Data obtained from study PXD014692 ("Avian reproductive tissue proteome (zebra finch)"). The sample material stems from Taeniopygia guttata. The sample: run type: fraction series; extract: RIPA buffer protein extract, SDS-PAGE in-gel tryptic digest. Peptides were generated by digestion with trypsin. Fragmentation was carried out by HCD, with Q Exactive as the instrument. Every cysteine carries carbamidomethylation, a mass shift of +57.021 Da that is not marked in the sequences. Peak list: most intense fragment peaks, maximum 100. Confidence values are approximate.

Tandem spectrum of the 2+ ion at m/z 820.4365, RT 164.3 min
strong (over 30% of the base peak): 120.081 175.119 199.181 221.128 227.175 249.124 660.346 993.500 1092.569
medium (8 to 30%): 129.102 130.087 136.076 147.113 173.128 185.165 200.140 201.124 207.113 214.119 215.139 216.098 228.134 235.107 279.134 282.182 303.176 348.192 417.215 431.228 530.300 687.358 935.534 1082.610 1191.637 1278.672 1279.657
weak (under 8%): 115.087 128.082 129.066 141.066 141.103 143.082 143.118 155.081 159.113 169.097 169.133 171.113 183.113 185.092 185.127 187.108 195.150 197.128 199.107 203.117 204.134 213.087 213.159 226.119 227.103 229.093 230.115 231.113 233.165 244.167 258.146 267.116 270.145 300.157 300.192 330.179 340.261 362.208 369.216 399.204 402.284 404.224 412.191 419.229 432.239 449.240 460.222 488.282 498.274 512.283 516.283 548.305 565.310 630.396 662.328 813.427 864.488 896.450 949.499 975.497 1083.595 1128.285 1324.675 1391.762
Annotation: {"175.119": "y1 +R", "565.310": "y5", "896.450": "y8 +TTE", "993.500": "y9 +P", "1092.569": "y10 +V", "1191.637": "y11 +V", "1278.672": "y12 +S", "1391.762": "y13 +I", "249.124": "b2 +TF", "362.208": "b3 +I", "449.240": "b4 +S", "548.305": "b5 +V", "975.497": "y9-H2O", "231.113": "b2-H2O", "431.228": "b4-H2O", "530.300": "b5-H2O", "221.128": "a2", "282.182": "internal ISV-H2O", "300.157": "internal PTT", "300.192": "internal ISV", "330.179": "internal FIS-H2O", "348.192": "internal FIS", "120.081": "F immonium"}
Match: TFISVVPTTEVGSFR
Confidence in the match: 0.99
Chemical formula: C75H118N18O23 | Calculated monoisotopic mass: 1638.8617 Da | Precursor mass error: -2.0 ppm | Share of listed intensity explained: 42% | Bond coverage: 8 of 14 | Protein match: Large ribosomal subunit protein bL27m (MRPL27, H0ZF26) | Protein positions: 120-134 | Species: Taeniopygia guttata | Precursor neutral mass: 1638.858 Da | Order not fixed by the main ion series: T1-F2, T8-E10, V11-F14